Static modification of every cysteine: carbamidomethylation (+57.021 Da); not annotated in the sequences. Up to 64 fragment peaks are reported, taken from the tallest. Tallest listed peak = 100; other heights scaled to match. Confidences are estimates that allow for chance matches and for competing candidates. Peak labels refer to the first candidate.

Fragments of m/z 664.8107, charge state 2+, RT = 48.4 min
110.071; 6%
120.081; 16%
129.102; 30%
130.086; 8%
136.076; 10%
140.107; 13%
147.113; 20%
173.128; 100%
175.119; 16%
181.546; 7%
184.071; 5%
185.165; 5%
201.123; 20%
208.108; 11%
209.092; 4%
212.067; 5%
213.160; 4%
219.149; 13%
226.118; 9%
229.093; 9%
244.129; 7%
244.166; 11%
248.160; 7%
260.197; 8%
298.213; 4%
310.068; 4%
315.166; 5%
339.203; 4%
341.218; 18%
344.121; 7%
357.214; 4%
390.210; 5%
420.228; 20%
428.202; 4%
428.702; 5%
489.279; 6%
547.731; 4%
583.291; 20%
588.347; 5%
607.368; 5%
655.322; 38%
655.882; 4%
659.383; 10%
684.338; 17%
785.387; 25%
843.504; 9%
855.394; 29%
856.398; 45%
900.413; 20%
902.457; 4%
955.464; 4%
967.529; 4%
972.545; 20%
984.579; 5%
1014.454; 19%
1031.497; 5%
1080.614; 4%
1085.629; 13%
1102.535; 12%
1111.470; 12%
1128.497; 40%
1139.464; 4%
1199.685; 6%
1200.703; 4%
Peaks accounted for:
y1	147.113
y2	260.197
y3	420.228
y4	583.291
y5	684.338
y6	785.387
y7	900.413
y8	1014.454
y9	1128.497
b2	201.123
b3	315.166
y1-H2O	129.102
y1-NH3	130.086
y9-NH3	1111.470
a2	173.128
internal NN	229.093
internal NND	344.121
imm. Y	136.076
Interpretation: SINNDTTYCIK (0.99)
PTMs: only the fixed ones; Theoretical neutral mass: 1327.6078 Da; Error: -0.7 ppm; Share of listed intensity explained: 48%; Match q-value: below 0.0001; Order taken from the database: S1-I2

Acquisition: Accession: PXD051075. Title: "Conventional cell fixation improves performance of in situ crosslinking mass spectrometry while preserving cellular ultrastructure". Species in the dataset: Escherichia coli and Homo sapiens. The sample: strain: A549; material: cells; treatment: 4% formaldehyde fixation; dose: 1 mM labeling reagent; time: 30 min labeling; medium: Ham's F-12K with 10% FBS. Peptides were produced with trypsin as the protease. Mass spectrometer Orbitrap Eclipse, fragmentation HCD.